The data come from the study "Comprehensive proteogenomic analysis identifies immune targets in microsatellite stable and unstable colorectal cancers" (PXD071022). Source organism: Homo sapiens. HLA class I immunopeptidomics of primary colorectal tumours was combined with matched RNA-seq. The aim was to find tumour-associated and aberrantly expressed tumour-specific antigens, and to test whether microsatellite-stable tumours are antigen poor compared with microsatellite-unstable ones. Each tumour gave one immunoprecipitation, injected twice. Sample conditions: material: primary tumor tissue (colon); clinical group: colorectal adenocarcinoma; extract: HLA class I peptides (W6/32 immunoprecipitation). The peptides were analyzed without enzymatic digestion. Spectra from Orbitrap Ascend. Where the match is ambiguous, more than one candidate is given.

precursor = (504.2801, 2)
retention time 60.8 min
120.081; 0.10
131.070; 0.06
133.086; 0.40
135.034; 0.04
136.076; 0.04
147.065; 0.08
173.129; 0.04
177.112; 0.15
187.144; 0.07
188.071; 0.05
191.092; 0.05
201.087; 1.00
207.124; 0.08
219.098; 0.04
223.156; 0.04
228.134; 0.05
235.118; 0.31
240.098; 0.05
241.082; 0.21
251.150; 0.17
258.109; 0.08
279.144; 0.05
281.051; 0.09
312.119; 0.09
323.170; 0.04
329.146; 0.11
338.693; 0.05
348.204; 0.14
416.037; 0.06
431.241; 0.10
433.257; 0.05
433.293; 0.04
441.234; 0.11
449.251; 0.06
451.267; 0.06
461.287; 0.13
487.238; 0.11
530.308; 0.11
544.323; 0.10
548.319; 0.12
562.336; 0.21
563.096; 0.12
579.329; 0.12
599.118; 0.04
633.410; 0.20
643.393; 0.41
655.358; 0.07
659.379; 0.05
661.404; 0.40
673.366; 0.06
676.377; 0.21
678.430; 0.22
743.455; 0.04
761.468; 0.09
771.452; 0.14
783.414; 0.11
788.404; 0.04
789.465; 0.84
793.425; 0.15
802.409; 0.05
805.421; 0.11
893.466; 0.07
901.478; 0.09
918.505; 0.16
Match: LPHLTVQEA
Match confidence: very strong
Mods: none
Chemical formula: C45H74N12O14
Calculated monoisotopic mass: 1006.5447 Da
Explained intensity: 61%
Protein's organism: Homo sapiens
Precursor neutral mass: 1006.546 Da
Marked peaks: y2-H2O 201.087 | PH-CO internal 207.124 | y2 219.098 | HL-CO internal 223.156 | VQ internal 228.134 | PH internal 235.118 | QE-H2O internal 240.098 | HL internal 251.150 | QE internal 258.109 | y3-H2O 329.146 | b3 348.204 | a4 433.293 | PHLT internal 449.251 | HLTV internal 451.267 | b4 461.287 | b5-H2O 544.323 | PHLTV internal 548.319 | b5 562.336 | a6 633.410 | b6-H2O 643.393 | b6 661.404 | PHLTVQ internal 676.377 | a7 761.468 | b7-H2O 771.452 | b7 789.465 | b8-NH3 901.478 | b8 918.505